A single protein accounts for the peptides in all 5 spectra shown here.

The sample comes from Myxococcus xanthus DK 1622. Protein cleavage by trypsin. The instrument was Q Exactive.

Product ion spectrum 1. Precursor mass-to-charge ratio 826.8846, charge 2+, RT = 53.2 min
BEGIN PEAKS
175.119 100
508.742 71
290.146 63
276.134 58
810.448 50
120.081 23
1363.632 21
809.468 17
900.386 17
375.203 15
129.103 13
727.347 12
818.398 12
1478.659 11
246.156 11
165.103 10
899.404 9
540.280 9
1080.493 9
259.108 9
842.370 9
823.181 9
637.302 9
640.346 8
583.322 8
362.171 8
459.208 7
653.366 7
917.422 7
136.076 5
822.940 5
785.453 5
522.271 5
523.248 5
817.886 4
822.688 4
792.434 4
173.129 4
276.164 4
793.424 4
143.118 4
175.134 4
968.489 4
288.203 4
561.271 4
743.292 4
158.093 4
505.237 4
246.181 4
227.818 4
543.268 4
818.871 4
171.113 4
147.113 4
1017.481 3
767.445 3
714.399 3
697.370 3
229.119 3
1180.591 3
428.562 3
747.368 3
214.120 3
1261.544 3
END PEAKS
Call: FQVFDVPGSDRDDR - very high, 99%
Identified fragments: Imm-F 120.081 | y1-17 158.093 | y1 175.119 | b2-17 259.108 | b2 276.134 | y2 290.146 | VFD internal 362.171 | b3 375.203 | y8^2+ 459.208 | y9^2+ 508.742 | b4 522.271 | y4-18 543.268 | y4 561.271 | b5 637.302 | precursor-18^2+ 817.886 | y8-18 899.404 | y8-17 900.386 | y11-17 1261.544 | b12 1363.632 | b13 1478.659

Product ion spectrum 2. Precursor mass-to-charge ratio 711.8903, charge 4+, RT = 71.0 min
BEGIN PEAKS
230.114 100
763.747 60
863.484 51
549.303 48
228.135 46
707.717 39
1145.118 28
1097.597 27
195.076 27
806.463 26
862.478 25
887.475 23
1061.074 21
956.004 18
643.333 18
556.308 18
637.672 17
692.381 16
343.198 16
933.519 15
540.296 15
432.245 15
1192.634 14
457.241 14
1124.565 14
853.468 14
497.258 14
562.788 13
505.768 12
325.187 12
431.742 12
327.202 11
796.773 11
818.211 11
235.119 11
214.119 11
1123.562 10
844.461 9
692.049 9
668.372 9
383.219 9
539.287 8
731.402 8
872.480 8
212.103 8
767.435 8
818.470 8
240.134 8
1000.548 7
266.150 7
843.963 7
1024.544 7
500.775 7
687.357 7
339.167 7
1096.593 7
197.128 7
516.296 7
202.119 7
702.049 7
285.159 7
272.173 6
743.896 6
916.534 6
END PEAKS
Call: TQLNVPAPLHSTVLFEPHGPLVHANR - very high, 99%
Identified fragments: VP internal 197.128 | a2 202.119 | b2-18 212.103 | NV internal 214.119 | LN internal 228.135 | b2 230.114 | PH internal 235.119 | PAP internal 266.150 | b3-18 325.187 | LNV internal 327.202 | b3 343.198 | y8^2+ 432.245 | b4 457.241 | y4 497.258 | y9^2+ 500.775 | PAPLH internal 516.296 | b5-17 539.287 | y10^2+ 549.303 | b5 556.308 | y17^3+ 637.672 | y12^2+ 687.357 | y6-17 692.381 | y19^3+ 707.717 | y20^3+ 731.402 | y13^2+ 743.896 | y21^3+ 763.747 | y22^3+ 796.773 | y7 806.463 | y15^2+ 843.963 | y15^2+ isotope 844.461 | y8 863.484 | y24^3+ 872.480 | y16^2+ 887.475 | b9-18 916.534 | y17^2+ 956.004 | y9 1000.548 | y19^2+ 1061.074 | y20^2+ 1096.593 | y10 1097.597 | y21^2+ 1145.118

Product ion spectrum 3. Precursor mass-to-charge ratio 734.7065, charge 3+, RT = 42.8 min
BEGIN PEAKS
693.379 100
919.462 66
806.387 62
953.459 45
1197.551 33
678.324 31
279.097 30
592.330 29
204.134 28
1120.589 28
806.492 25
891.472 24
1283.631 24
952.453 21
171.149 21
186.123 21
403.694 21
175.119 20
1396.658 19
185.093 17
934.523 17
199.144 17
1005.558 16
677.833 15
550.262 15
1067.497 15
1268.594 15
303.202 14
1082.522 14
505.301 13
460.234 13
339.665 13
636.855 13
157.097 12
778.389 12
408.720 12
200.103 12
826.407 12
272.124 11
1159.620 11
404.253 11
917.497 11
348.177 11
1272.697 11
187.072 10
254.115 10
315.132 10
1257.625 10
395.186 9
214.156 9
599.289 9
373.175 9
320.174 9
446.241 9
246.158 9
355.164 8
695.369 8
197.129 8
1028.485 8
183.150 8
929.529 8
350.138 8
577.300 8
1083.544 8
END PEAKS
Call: YRTEQQIYDAQITSTTVGK - very high, 99%
Identified fragments: VG internal 157.097 | y2-18 186.123 | DA internal 187.072 | AQ internal 200.103 | y2 204.134 | YD internal 279.097 | y3 303.202 | DAQ internal 315.132 | b2 320.174 | b5^2+ 339.665 | YDA internal 350.138 | b6-17^2+ 395.186 | b6^2+ 403.694 | y4 404.253 | b7^2+ 460.234 | y5 505.301 | b4 550.262 | y6 592.330 | b9^2+ 599.289 | b5 678.324 | y7 693.379 | a6 778.389 | b6 806.387 | a7 891.472 | y9-17 917.497 | b7 919.462 | y9 934.523 | y10 1005.558 | b18^2+ 1028.485 | b8 1082.522 | y11 1120.589 | b9 1197.551 | b10 1268.594 | y12 1283.631 | b11 1396.658

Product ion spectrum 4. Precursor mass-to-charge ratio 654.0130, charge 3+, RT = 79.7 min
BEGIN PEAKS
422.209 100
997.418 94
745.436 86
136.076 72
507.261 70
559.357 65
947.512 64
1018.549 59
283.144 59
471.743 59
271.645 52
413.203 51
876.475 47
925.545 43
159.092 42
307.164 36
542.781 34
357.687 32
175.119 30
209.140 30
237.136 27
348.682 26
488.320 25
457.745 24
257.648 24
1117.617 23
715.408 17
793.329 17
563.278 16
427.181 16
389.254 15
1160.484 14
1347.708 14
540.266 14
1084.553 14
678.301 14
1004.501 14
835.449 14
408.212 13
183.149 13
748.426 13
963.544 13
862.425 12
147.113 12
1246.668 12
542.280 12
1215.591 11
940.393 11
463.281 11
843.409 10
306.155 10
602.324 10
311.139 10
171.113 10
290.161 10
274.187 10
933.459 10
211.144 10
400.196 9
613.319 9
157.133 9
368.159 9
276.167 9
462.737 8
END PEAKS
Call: HVAPHATEVAAMWAVLTR - very high, 99%
Identified fragments: Imm-W 159.092 | VA internal 171.113 | y1 175.119 | a2 209.140 | b2 237.136 | b5^2+ 271.645 | y2 276.167 | b3-18 290.161 | APH internal 306.155 | b6^2+ 307.164 | b7-18^2+ 348.682 | b7^2+ 357.687 | y3 389.254 | b8-18^2+ 413.203 | b8^2+ 422.209 | b9-18^2+ 462.737 | b9^2+ 471.743 | y4 488.320 | b10^2+ 507.261 | b5 542.280 | b11^2+ 542.781 | y5 559.357 | b6 613.319 | y6 745.436 | b8 843.409 | y7 876.475 | y8 947.512 | y9 1018.549 | b11 1084.553 | y10 1117.617 | b12 1215.591 | y11 1246.668 | y12 1347.708

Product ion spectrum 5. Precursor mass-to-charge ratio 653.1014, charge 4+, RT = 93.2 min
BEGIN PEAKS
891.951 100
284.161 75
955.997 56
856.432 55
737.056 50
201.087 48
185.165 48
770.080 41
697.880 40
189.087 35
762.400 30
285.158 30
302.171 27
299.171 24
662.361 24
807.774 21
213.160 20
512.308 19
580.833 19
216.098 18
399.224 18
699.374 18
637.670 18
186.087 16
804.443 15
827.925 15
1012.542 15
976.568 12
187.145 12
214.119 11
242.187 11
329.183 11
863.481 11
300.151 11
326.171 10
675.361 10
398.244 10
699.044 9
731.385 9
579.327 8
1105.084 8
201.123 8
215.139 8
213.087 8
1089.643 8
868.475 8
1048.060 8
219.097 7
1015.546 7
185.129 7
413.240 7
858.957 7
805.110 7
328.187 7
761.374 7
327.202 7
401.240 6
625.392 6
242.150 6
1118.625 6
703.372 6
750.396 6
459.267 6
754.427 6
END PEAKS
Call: STLVNALKAGMEAYSRLPQGALYR - very high, 99%
Identified fragments: AL internal 185.129 | NA internal 186.087 | TL-28 internal 187.145 | b2 189.087 | EA internal 201.087 | VN internal 214.119 | TL internal 215.139 | GAL internal 242.150 | LK internal 242.187 | b3-18 284.161 | VNA internal 285.158 | NAL internal 299.171 | b3 302.171 | LVN internal 327.202 | b4 401.240 | y8^2+ 459.267 | y5 579.327 | y10^2+ 580.833 | y17^3+ 637.670 | y11^2+ 662.361 | y18^3+ 675.361 | y12^2+ 697.880 | y19^3+ 699.044 | y19^3+ isotope 699.374 | y20^3+ 737.056 | y13^2+ 762.400 | y21^3+ 770.080 | y7 804.443 | y22^3+ 807.774 | y14^2+ 827.925 | y15^2+ 856.432 | y16^2+ 891.951 | y17^2+ 955.997 | y18^2+ 1012.542 | y19^2+ 1048.060 | y20^2+ 1105.084
Probable second peptide in the scan: VIDALIENFAEA (2+), giving b2 213.160 | y2 219.097 | b3 328.187 | b4 399.224 | b5 512.308 | b6 625.392 | b8 868.475 | b9 1015.546

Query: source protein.
PrkA AAA domain-containing protein (MXAN_4046, Q1D548).

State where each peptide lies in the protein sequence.
FQVFDVPGSDRDDR (71-84), STLVNALKAGMEAYSRLPQGALYR (123-146), TQLNVPAPLHSTVLFEPHGPLVHANR (301-326), YRTEQQIYDAQITSTTVGK (403-421), HVAPHATEVAAMWAVLTR (422-439).

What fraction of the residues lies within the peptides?
The peptides cover 101 of the 748 residues, i.e. 14%.